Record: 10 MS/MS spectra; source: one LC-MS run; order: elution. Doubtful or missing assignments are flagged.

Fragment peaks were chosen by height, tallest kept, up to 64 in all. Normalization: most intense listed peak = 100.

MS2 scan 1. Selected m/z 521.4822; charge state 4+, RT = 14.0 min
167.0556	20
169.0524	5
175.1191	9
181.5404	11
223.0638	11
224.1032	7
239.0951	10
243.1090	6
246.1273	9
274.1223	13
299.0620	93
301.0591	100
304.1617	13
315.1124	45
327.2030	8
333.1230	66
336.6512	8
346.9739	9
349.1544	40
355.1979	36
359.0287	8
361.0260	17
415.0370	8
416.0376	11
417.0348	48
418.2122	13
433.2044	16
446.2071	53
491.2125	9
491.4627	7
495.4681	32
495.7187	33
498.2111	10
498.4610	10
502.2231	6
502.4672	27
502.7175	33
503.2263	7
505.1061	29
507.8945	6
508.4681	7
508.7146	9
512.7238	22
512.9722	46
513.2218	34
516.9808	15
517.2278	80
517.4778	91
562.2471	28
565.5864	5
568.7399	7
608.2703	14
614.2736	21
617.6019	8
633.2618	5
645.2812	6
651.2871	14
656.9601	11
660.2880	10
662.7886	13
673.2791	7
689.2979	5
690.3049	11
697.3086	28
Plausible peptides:
1) NQEQMKPLEEKQEEER and a calcium ion in place of two protons (+37.947 Da), position not fixed by the fragments 90%
Matched peaks: 175.1191 (y1 +R), 304.1617 (y2 +E), 433.2044 (y3 +E), 562.2471 (y4 +E), 690.3049 (y5 +Q), 662.7886 (y10^2), 656.9601 (y15^3), 243.1090 (b2 +NQ), 568.7399 (b9^2), 633.2618 (b10^2 +E), 697.3086 (b11^2 +K), 507.8945 (b12^3 +Q), 673.2791 (y5-17), 336.6512 (y5-18^2), 516.9808 (parent-18^4), 517.2278 (parent-17^4), 517.4778 (parent-17^4 M+1)

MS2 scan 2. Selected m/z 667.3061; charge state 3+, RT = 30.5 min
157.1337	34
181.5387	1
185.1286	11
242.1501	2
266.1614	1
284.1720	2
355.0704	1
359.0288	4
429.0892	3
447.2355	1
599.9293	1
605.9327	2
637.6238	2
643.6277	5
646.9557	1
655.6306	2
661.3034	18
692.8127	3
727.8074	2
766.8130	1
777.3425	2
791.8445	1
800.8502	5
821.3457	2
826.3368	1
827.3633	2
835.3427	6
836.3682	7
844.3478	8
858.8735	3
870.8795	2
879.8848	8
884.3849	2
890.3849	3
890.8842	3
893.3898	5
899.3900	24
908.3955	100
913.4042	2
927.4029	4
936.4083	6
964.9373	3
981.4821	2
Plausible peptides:
1) AIGSASEGAQSSLQEVYHK with a calcium ion in place of two protons (+37.947 Da); the site is not settled 40%
2) something else 60%
Matched peaks: 284.1720 (y2 +HK), 447.2355 (y3 +Y), 800.8502 (y14^2), 836.3682 (y15^2 +A), 879.8848 (y16^2 +S), 908.3955 (y17^2 +G), 605.9327 (y17^3), 964.9373 (y18^2 +I), 643.6277 (y18^3), 185.1286 (b2 +AI), 242.1501 (b3 +G), 927.4029 (b18^2), 266.1614 (y2-18), 791.8445 (y14-18^2), 827.3633 (y15-18^2), 870.8795 (y16-18^2), 899.3900 (y17-18^2), 157.1337 (a2), 661.3034 (parent-18^3)

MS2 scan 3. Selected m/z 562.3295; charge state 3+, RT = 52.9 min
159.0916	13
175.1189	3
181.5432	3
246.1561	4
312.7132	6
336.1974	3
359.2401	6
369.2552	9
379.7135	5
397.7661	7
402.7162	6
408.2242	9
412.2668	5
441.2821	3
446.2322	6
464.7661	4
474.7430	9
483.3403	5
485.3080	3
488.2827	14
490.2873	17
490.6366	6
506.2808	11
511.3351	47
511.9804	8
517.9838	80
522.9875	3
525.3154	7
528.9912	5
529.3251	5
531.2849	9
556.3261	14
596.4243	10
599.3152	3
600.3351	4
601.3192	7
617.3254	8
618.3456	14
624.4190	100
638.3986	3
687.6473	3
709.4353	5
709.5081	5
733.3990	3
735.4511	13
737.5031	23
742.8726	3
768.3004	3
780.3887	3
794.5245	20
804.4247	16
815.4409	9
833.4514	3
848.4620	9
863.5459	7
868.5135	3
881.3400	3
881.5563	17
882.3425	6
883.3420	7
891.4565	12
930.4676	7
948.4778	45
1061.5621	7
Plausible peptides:
1) VLAINILGRFLLNND 35%
2) something else 65%
Matched peaks: 891.4565 (y7), 446.2322 (y7^2), 948.4778 (y8 +G), 474.7430 (y8^2), 1061.5621 (y9 +L), 531.2849 (y9^2), 930.4676 (y8-18), 556.3261 (parent-18^3), 488.2827 (int. FLLN)

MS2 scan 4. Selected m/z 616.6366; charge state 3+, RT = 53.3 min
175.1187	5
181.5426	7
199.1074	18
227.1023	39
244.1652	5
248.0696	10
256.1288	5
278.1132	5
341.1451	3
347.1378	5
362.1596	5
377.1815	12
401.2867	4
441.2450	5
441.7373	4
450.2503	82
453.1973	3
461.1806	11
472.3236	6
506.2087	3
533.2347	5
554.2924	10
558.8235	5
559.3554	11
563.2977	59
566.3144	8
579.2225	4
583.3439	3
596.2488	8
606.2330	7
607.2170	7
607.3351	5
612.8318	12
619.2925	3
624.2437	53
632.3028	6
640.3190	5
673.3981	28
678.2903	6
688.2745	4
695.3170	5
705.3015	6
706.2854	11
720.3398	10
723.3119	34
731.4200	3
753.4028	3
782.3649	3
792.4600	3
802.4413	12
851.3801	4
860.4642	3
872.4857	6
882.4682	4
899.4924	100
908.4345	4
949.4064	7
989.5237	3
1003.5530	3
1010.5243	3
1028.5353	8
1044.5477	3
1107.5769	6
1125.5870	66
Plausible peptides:
1) SC[Carbamidomethyl]VNYVPEPENSALLR 99%
Matched peaks: 175.1187 (y1 +R), 401.2867 (y3 +LL), 472.3236 (y4 +A), 559.3554 (y5 +S), 673.3981 (y6 +N), 802.4413 (y7 +E), 899.4924 (y8 +P), 450.2503 (y8^2), 1028.5353 (y9 +E), 1125.5870 (y10 +P), 563.2977 (y10^2), 612.8318 (y11^2 +V), 248.0696 (b2 +SC[Carbamidomethyl]), 347.1378 (b3 +V), 461.1806 (b4 +N), 624.2437 (b5 +Y), 723.3119 (b6 +V), 949.4064 (b8 +PE), 882.4682 (y8-17), 441.2450 (y8-18^2), 441.7373 (y8-17^2), 1010.5243 (y9-18), 1107.5769 (y10-18), 554.2924 (y10-18^2), 606.2330 (b5-18), 607.2170 (b5-17), 705.3015 (b6-18), 706.2854 (b6-17), 596.2488 (a5), 695.3170 (a6), 199.1074 (int. PE-28), 227.1023 (int. PE), 278.1132 (int. NY), 341.1451 (int. PEN), 377.1815 (int. VNY), 453.1973 (int. PEPE)

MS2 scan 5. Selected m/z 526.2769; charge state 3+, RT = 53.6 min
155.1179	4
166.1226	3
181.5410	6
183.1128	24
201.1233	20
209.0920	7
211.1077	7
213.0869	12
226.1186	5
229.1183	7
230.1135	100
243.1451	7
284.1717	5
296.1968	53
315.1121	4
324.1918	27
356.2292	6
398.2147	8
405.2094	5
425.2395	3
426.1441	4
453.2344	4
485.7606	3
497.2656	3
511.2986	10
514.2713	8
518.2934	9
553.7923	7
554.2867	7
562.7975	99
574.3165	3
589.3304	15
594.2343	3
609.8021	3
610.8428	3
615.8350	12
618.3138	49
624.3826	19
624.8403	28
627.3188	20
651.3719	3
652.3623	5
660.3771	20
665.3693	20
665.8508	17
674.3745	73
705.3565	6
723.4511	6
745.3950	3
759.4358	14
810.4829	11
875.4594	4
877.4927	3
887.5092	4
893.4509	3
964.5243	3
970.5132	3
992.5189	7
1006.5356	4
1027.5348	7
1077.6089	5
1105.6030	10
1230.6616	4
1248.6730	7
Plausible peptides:
1) D[Dehydrated]LLEPGC[Carbamidomethyl]SVLLNHK 75%
2) DLLE[Dehydrated]PGC[Carbamidomethyl]SVLLNHK 10%
Too few site-determining ions to place the modification firmly.
Matched peaks under the best match: 284.1717 (y2 +HK), 398.2147 (y3 +N), 511.2986 (y4 +L), 624.3826 (y5 +L), 723.4511 (y6 +V), 810.4829 (y7 +S), 970.5132 (y8 +C[Carbamidomethyl]), 485.7606 (y8^2), 1027.5348 (y9 +G), 514.2713 (y9^2), 562.7975 (y10^2 +P), 627.3188 (y11^2 +E), 211.1077 (b2 +D[Dehydrated]L), 324.1918 (b3 +L), 453.2344 (b4 +E), 553.7923 (y10-18^2), 554.2867 (y10-17^2), 618.3138 (y11-18^2), 183.1128 (a2), 296.1968 (a3), 425.2395 (a4), 315.1121 (int. PGC[Carbamidomethyl])

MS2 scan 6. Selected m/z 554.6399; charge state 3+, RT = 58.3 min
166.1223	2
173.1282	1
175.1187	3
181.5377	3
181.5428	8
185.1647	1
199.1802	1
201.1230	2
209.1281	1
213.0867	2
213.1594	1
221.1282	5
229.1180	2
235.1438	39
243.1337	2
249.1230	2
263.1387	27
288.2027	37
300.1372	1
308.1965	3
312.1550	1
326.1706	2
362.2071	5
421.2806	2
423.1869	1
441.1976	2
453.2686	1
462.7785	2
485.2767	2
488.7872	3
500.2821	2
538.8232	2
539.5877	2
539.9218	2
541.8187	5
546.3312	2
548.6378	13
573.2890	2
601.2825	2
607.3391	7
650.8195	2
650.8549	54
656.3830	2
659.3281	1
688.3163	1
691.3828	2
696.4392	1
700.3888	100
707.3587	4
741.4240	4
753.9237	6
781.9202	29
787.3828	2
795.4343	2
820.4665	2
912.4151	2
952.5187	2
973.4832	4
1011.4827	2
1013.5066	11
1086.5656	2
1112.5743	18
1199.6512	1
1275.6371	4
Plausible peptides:
1) VYVSMIALERPDLR 99%
Matched peaks: 175.1187 (y1 +R), 288.2027 (y2 +L), 500.2821 (y4 +PD), 656.3830 (y5 +R), 485.2767 (y8^2 +ALE), 541.8187 (y9^2 +I), 607.3391 (y10^2 +M), 650.8549 (y11^2 +S), 700.3888 (y12^2 +V), 781.9202 (y13^2 +Y), 263.1387 (b2 +VY), 362.2071 (b3 +V), 952.5187 (y8-17), 691.3828 (y12-18^2), 235.1438 (a2), 548.6378 (parent-18^3), 201.1230 (int. DL-28), 213.0867 (int. PD), 229.1180 (int. DL), 243.1337 (int. LE), 326.1706 (int. PDL)

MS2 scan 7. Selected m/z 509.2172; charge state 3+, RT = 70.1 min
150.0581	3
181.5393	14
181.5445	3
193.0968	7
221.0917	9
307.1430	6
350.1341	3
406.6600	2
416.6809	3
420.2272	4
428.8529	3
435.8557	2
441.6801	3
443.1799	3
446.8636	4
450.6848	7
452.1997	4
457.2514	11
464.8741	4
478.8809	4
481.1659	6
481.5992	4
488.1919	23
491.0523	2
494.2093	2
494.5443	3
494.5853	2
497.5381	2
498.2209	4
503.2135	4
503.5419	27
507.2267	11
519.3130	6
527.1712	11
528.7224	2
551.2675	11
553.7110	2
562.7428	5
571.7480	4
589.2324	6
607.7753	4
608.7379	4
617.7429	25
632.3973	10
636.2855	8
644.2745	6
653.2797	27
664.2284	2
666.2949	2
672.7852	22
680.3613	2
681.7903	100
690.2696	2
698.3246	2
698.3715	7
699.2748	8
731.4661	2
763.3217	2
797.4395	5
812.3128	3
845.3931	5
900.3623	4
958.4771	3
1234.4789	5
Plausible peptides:
1) YGYEIPVDMLC[Carbamidomethyl]K with a calcium ion in place of two protons (+37.947 Da); the site is not settled 90%
Matched peaks: 307.1430 (y2 +C[Carbamidomethyl]K), 420.2272 (y3 +L), 551.2675 (y4 +M), 900.3623 (y7 +PVD[Cation:Ca]), 450.6848 (y7^2), 507.2267 (y8^2 +I), 571.7480 (y9^2 +E), 653.2797 (y10^2 +Y), 435.8557 (y10^3), 681.7903 (y11^2 +G), 221.0917 (b2 +YG), 441.6801 (y7-18^2), 498.2209 (y8-18^2), 562.7428 (y9-18^2), 644.2745 (y10-18^2), 672.7852 (y11-18^2), 193.0968 (a2), 503.2135 (parent-18^3), 503.5419 (parent-17^3), 763.3217 (parent^2), 350.1341 (int. GYE)

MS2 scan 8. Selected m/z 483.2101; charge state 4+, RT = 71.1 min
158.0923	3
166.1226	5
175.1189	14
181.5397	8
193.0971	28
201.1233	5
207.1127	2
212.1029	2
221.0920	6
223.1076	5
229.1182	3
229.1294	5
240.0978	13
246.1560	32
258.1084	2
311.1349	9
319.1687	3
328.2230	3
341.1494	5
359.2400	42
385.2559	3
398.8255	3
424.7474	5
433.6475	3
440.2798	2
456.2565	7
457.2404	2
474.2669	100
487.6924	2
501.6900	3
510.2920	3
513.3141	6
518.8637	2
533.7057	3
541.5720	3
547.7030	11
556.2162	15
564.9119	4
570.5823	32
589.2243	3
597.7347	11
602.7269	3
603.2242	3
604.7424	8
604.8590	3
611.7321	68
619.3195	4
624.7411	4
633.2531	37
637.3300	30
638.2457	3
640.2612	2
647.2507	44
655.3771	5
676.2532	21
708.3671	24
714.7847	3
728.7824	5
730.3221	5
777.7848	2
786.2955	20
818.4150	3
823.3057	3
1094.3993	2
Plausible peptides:
1) GYSYDLEVEQAYDLAR with a calcium ion in place of two protons (+37.947 Da) (unlocalised) 90%
Matched peaks: 175.1189 (y1 +R), 246.1560 (y2 +A), 359.2400 (y3 +L), 474.2669 (y4 +D), 637.3300 (y5 +Y), 319.1687 (y5^2), 708.3671 (y6 +A), 730.3221 (y12^2), 221.0920 (b2 +GY), 1094.3993 (b9), 158.0923 (y1-17), 229.1294 (y2-17), 456.2565 (y4-18), 457.2404 (y4-17), 619.3195 (y5-18), 818.4150 (y7-18), 193.0971 (a2), 201.1233 (int. DL-28), 229.1182 (int. DL), 240.0978 (int. EQ-18), 258.1084 (int. EQ)

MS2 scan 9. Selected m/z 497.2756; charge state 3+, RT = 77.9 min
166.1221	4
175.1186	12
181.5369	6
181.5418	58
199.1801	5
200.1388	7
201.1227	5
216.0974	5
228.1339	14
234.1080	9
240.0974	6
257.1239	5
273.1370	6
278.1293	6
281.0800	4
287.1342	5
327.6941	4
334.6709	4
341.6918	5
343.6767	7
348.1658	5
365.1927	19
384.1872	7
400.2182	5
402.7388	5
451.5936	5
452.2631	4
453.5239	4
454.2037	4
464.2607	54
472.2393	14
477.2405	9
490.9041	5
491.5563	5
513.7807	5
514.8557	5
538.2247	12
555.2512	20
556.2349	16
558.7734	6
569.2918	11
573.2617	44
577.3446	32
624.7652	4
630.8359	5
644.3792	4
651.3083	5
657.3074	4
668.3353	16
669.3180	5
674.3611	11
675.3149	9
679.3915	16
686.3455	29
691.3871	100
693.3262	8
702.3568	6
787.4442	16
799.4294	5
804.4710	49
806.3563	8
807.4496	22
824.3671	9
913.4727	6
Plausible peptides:
1) QQTNTLLNLVW[Trp->Kynurenin]R 90%
Matched peaks: 175.1186 (y1 +R), 365.1927 (y2 +W[Trp->Kynurenin]), 464.2607 (y3 +V), 577.3446 (y4 +L), 691.3871 (y5 +N), 804.4710 (y6 +L), 402.7388 (y6^2), 257.1239 (b2 +QQ), 573.2617 (b5 +TNT), 686.3455 (b6 +L), 799.4294 (b7 +L), 913.4727 (b8 +N), 348.1658 (y2-17), 674.3611 (y5-17), 787.4442 (y6-17), 240.0974 (b2-17), 454.2037 (b4-18), 555.2512 (b5-18), 556.2349 (b5-17), 668.3353 (b6-18), 669.3180 (b6-17), 200.1388 (int. LN-28), 216.0974 (int. TN), 228.1339 (int. LN)

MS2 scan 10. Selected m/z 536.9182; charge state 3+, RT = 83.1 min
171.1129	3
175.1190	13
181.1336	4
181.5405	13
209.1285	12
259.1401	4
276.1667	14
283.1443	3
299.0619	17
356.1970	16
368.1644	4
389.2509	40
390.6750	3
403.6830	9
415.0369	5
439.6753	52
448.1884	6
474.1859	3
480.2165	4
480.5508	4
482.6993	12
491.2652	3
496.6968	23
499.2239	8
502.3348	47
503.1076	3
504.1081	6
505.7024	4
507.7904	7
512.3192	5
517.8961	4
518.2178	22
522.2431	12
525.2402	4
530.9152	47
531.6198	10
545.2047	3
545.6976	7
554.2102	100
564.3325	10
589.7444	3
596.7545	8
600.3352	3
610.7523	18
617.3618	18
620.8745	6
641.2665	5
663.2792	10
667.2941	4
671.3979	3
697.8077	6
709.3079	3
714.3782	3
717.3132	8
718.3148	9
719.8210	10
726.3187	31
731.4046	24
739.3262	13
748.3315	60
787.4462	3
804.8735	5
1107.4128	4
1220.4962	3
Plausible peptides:
1) IGLFYMDNDLITR + a calcium ion in place of two protons (+37.947 Da) (site open) 90%
Matched peaks: 175.1190 (y1 +R), 276.1667 (y2 +T), 389.2509 (y3 +I), 502.3348 (y4 +L), 617.3618 (y5 +D), 731.4046 (y6 +N), 589.7444 (y9^2 +YMD[Cation:Ca]), 663.2792 (y10^2 +F), 719.8210 (y11^2 +L), 480.2165 (y11^3), 748.3315 (y12^2 +G), 499.2239 (y12^3), 171.1129 (b2 +IG), 1107.4128 (b9), 1220.4962 (b10 +L), 259.1401 (y2-17), 600.3352 (y5-17), 714.3782 (y6-17), 739.3262 (y12-18^2), 530.9152 (parent-18^3), 804.8735 (parent^2), 480.5508 (y11^3 M+1)

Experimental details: Species sampled: Homo sapiens. Sample conditions: treatment: in situ SDA crosslinking with UV; fraction: SEC fraction 9. Digestion: trypsin. The peptides were measured on Orbitrap Eclipse.